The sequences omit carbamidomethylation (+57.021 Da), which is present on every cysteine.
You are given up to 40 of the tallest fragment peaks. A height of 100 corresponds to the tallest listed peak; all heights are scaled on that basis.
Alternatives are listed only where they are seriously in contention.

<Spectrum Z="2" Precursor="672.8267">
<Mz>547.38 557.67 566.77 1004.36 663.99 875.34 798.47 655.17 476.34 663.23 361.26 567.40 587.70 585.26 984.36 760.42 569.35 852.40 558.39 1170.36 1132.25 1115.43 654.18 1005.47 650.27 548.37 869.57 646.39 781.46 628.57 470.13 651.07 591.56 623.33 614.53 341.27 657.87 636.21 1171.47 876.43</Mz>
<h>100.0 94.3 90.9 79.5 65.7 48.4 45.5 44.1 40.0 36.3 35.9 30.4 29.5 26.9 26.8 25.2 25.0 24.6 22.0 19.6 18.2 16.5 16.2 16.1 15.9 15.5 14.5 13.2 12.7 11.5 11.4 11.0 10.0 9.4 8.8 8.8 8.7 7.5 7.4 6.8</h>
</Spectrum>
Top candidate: VLQEDNVADGER
Conf.: 99%
Molecular formula: C54H89N17O23
Precursor error: +5.3 ppm
Cleavages seen: 10 of 11
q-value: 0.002
Organism: Serendipita vermifera
Precursor neutral mass: 1343.639 Da
Order not shown by the fragments: G10-E11
Peaks accounted for: y5 at 547.38 | y10++ at 566.77 | y9 at 1004.36 | precursor-H2O++ at 663.99 | y8 at 875.34 | b7 at 798.47 | y4 at 476.34 | y3 at 361.26 | b5 at 585.26 | b9 at 984.36 | y7 at 760.42 | b8-NH3 at 852.40 | b11 at 1170.36 | y10 at 1132.25 | y10-NH3 at 1115.43 | y9 M+1 at 1005.47 | y5 M+1 at 548.37 | b8 at 869.57 | y6 at 646.39 | b7-NH3 at 781.46 | b4 at 470.13 | y11++ at 623.33 | b3 at 341.27 | b11 M+1 at 1171.47 | y8 M+1 at 876.43

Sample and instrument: The sample originates from Serendipita vermifera MAFF 305830. Fungal material lysed in SDS buffer, proteins TCA-precipitated, denatured, reduced and trypsin-digested; peptides analysed by two-dimensional LC-MS/MS on an LTQ Orbitrap. Conditions of this sample: method: 2D LC-MS/MS, LTQ Orbitrap. The digestion used trypsin. Fragments were measured at unit resolution, so match them within 0.5 m/z.